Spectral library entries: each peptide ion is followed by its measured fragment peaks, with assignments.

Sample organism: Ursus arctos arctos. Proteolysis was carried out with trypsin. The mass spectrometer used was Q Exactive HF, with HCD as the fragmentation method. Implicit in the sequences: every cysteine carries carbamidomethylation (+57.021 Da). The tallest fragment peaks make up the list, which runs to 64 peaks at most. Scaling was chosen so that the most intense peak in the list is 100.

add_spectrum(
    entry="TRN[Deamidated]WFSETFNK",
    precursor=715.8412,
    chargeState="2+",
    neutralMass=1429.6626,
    peaks={119.049: 4, 120.081: (14, "immonium F"), 129.102: (23, "y1-H2O+"), 130.087: (7, "y1-NH3+"), 136.076: 100, 147.113: (14, "y1+"), 159.076: 3, 175.119: 3, 201.123: 3, 207.113: 50, 209.092: 3, 213.087: 3, 226.118: 8, 235.108: 43, 235.144: 41, 241.129: (5, "b2-NH3+"), 244.129: (6, "y2-NH3+"), 251.103: 3, 258.156: (7, "b2+"), 261.155: (12, "y2+"), 262.141: 5, 263.139: 16, 276.167: 10, 300.119: 3, 301.198: 4, 306.144: 6, 320.124: 4, 341.182: 5, 359.193: 33, 373.184: (33, "b3+"), 391.154: 3, 408.224: (4, "y3+"), 428.213: 3, 433.210: 3, 446.224: 23, 447.236: 3, 456.209: 7, 509.274: (4, "y4+"), 559.308: 4, 646.340: 15, 674.337: 9, 706.329: (5, "b5+"), 759.430: 8, 787.420: 7, 894.412: (3, "a7+"), 922.399: (8, "b7+"), 950.480: 4, 979.434: 3, 995.452: (3, "a8+"), 1005.439: (5, "b8-H2O+"), 1009.521: 4, 1023.454: (7, "b8+"), 1037.515: 6, 1058.494: (10, "y8+"), 1096.555: 6, 1124.548: 12, 1142.529: (9, "a9+"), 1149.579: 4, 1167.590: 16, 1170.525: (5, "b9+"), 1195.585: 16, 1266.626: 6, 1284.568: (4, "b10+"), 1285.555: 4}
)
ID confidence: 99%